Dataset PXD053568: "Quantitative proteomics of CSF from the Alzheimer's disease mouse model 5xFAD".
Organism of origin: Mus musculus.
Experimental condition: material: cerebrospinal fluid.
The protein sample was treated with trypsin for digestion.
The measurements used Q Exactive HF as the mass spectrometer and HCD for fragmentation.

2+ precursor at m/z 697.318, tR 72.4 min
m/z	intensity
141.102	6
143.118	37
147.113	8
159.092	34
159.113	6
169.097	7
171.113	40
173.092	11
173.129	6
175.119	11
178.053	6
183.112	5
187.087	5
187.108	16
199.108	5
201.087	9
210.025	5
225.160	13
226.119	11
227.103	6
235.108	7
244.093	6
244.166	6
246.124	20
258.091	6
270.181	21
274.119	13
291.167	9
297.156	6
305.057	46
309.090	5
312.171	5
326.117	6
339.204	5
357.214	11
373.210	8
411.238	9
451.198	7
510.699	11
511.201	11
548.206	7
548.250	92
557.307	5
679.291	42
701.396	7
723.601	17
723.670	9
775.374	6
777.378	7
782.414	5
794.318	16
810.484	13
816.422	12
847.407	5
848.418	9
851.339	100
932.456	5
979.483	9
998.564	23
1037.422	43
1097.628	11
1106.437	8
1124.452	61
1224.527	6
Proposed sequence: GLVSWGDMPC[Carbamidomethyl]GSK (confidence 0.99)
PTMs: carbamidomethylation on C10
Chemical formula: C59H92N16O19S2
Calculated monoisotopic mass: 1392.6166 Da
Matched intensity: 64%
Bond coverage: 10 of 12
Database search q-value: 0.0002
Neutral mass: 1392.621 Da
Matched peaks:
y8	851.34
y5	548.25
y10	1124.45
y9	1037.42
y6	679.29
b2	171.11
a2	143.12
imm W	159.09
b3	270.18
internal-SW-CO	246.12
internal-VS	187.11
y7	794.32
internal-SW	274.12
y9-NH3^2 13C	511.20
y9-NH3^2	510.70
b4	357.21
y3	291.17
y10-H2O	1106.44
y1	147.11
y4	451.20
internal-VS-H2O	169.10
internal-VS-CO	159.11
internal-PC[Carbamidomethyl]	258.09
b4-H2O	339.20